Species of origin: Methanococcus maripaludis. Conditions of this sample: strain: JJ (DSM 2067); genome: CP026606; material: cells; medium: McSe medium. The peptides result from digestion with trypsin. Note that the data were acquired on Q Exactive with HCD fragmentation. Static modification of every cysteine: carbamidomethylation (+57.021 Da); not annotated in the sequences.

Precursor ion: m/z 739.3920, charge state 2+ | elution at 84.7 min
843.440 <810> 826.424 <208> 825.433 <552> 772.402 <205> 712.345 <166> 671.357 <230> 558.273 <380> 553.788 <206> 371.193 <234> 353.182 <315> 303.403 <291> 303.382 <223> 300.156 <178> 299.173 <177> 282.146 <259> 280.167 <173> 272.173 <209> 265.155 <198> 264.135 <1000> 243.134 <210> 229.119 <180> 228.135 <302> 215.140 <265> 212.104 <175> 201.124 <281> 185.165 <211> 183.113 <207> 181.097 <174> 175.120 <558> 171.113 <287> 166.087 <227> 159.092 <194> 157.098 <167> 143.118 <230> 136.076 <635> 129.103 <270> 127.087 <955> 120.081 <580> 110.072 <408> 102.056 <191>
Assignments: Imm-F (120.081), a2 (143.118), y1 (166.087), b2 (171.113), y2 (265.155), b3-17 (282.146), b3 (299.173), internal PTT (300.156), internal TAPT (371.193), b5 (558.273), b6 (671.357), b7 (772.402), b8-18 (825.433), b8 (843.440)
Shortlist:
* IGQCVLTAPTTAVF (almost certain, 99%)
Mods: only the fixed ones | Elemental formula: C66H108N16O20S | Error: +3.2 ppm | Cleavages seen: 8 of 13 | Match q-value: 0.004 | Observed mass: 1476.769 Da | Order not shown by the fragments: I1-G2, C4-V5, P9-A12